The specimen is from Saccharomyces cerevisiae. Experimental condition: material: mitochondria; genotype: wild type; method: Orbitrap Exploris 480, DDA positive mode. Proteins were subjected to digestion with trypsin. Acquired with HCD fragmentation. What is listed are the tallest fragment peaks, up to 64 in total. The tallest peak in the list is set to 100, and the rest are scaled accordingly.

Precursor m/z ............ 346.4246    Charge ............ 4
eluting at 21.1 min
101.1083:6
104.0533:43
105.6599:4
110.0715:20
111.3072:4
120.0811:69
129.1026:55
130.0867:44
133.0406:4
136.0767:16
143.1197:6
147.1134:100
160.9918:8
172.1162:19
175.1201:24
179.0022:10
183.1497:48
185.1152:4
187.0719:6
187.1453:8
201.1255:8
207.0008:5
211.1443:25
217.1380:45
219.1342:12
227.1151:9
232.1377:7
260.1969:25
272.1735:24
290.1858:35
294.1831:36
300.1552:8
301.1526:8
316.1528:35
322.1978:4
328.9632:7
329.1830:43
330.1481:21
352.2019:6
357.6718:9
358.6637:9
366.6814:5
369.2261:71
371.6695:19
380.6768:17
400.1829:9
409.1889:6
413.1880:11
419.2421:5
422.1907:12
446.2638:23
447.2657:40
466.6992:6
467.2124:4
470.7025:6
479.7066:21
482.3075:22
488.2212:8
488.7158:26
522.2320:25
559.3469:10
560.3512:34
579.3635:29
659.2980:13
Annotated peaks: 101.1083 = Imm-K, 110.0715 = Imm-H, 120.0811 = Imm-F, 129.1026 = y1-H2O, 130.0867 = y1-NH3, 136.0767 = Imm-Y, 147.1134 = y1, 227.1151 = b2-NH3, 294.1831 = y2, 330.1481 = b5^2+, 371.6695 = b6-H2O^2+, 380.6768 = b6^2+, 422.1907 = b7-H2O^2+, 479.7066 = b8-H2O^2+, 488.7158 = b8^2+, 522.2320 = b4, 659.2980 = b5
ID: SRYDHTTDIFK
How sure: 99%
Calculated mass: 1381.6626 Da
Error: +4.8 ppm
Explained intensity: 39%
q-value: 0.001
Species: Saccharomyces cerevisiae
Observed mass: 1381.669 Da
Order not shown by the fragments: S1-D4, T7-D8